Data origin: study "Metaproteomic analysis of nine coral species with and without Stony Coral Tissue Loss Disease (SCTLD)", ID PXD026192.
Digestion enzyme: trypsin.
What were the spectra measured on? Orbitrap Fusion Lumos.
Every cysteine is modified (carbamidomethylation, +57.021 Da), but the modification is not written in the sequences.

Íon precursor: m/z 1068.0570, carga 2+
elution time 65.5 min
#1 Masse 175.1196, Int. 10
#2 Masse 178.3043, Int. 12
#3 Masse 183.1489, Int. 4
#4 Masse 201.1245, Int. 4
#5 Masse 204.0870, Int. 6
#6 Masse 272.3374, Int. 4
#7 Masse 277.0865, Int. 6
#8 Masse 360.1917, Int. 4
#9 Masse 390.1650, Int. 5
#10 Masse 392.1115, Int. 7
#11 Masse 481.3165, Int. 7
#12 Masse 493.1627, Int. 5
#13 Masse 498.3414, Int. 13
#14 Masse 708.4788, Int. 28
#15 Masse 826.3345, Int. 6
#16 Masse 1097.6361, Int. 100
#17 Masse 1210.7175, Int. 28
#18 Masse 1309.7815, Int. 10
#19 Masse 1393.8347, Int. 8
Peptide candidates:
- YGITDEM(+15.99)VLPYEPIPIIR [high]
Chemical formula: C99H155N21O29S
Calculated mass: 2134.1020 Da
Precursor error: -1.2 ppm
Cleavages seen: 6 of 17
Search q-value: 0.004
Measured neutral mass: 2134.099 Da
Order not fixed by the main ion series: Y1-M7, P10-E12, P13-I14, P15-I17
Peak annotations:
175.12  y(1)
498.34  y(4)
708.48  y(6)
1097.64  y(9)
1210.72  y(10)
1309.78  y(11)
826.33  b(7)
481.32  y(4)-17
277.09  internal-EM(+15.99)
390.17  internal-PYE
392.11  internal-DEM(+15.99)
493.16  internal-TDEM(+15.99)